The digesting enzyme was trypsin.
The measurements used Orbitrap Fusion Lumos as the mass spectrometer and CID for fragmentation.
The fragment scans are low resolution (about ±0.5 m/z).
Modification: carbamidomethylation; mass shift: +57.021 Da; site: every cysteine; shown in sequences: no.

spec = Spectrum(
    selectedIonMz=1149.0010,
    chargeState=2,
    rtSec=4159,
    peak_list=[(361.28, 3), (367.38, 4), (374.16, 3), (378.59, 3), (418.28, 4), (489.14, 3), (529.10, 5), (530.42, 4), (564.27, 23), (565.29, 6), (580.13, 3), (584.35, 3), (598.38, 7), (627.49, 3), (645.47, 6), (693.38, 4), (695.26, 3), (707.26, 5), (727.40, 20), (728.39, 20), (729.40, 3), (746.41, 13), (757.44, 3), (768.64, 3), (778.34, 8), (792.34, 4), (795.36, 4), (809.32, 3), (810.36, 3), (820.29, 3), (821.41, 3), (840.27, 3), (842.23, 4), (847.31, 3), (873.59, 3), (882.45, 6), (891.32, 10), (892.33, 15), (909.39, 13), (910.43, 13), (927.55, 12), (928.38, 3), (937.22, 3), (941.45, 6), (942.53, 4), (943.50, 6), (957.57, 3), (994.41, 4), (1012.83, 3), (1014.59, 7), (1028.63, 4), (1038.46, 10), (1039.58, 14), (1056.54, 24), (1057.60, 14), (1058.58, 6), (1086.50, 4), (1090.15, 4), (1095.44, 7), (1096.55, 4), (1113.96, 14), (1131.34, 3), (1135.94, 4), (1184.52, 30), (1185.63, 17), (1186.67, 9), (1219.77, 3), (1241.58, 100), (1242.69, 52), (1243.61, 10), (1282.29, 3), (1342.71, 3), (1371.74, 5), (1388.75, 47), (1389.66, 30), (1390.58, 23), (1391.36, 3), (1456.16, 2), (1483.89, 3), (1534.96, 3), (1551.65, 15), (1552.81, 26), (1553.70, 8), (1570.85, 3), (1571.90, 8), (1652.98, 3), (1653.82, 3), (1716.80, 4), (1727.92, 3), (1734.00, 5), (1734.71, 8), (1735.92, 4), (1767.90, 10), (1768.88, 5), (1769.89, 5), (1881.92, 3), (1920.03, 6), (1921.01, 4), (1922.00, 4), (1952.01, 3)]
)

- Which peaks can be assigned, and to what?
  564.27 is y5+ | 727.40 is y6+ +Y | 840.27 is y7+ +L | 927.55 is y8+ +S | 1184.52 is y10+ +PC | 1241.58 is y11+ +G | 1388.75 is y12+ +F | 1551.65 is y13+ +Y | 1767.90 is y15+ +DT | 1952.01 is y17+ +AL | 530.42 is b5+ | 645.47 is b6+ +D | 746.41 is b7+ +T | 909.39 is b8+ +Y | 1056.54 is b9+ +F | 1570.85 is b14+ | 1734.00 is b15+ +Y | 1920.03 is b17+ +GE | 361.28 is y3-NH3+ | 1371.74 is y12-NH3+ | 627.49 is b6-H2O+ | 891.32 is b8-H2O+ | 1038.46 is b9-H2O+ | 1039.58 is b9-NH3+ | 1095.44 is b10-H2O+ | 1552.81 is b14-H2O+ | 1028.63 is a9+ | 565.29 is y5+ M+1 | 928.38 is y8+ M+1 | 1057.60 is b9+ M+1 | 1096.55 is b10-H2O+ M+1 | 1185.63 is y10+ M+1 | 1242.69 is y11+ M+1 | 1389.66 is y12+ M+1 | 1553.70 is b14-H2O+ M+1 | 1768.88 is y15+ M+1 | 1921.01 is b17+ M+1

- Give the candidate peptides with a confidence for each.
  - MVDALDTYFGPCSLYGECAK, 99%